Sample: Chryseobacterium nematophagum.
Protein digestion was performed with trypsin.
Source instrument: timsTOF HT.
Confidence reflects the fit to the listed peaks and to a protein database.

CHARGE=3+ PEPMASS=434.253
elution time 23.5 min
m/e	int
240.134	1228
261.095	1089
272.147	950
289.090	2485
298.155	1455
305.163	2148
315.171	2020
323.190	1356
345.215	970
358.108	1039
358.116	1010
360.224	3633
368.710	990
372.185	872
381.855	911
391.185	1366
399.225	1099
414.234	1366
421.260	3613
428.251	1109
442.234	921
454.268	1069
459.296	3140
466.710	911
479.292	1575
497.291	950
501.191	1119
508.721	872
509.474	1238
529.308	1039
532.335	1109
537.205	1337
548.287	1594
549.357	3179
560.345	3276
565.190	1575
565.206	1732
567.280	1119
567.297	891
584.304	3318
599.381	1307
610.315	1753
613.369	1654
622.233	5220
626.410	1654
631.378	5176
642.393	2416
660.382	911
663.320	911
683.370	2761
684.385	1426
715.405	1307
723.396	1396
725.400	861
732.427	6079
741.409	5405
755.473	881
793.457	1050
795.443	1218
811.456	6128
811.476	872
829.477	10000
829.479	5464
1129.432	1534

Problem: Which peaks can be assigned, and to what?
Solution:
360.22 → y3
414.23 → internal TVNV
428.25 → precursor-H2O(3+)
454.27 → b4-H2O
459.30 → y4
479.29 → y9(2+)
560.35 → y5
584.30 → internal PTATVN
613.37 → y6-H2O
631.38 → y6
715.41 → y7-NH3
723.40 → b7-H2O
732.43 → y7
741.41 → b7
811.48 → y8-H2O
829.48 → y8

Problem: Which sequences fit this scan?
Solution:
  TLEKPTATVNVK, near certain

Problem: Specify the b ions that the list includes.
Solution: b7.

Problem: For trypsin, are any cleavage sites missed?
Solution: None present.

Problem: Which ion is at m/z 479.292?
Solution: At m/z 479.292 the ion is y9(2+), which denotes the last 9 residues (KPTATVNVK), charge 2+.

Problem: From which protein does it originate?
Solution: PorT family protein (D1632_14215, A0A3M7L945), residues 78 to 89.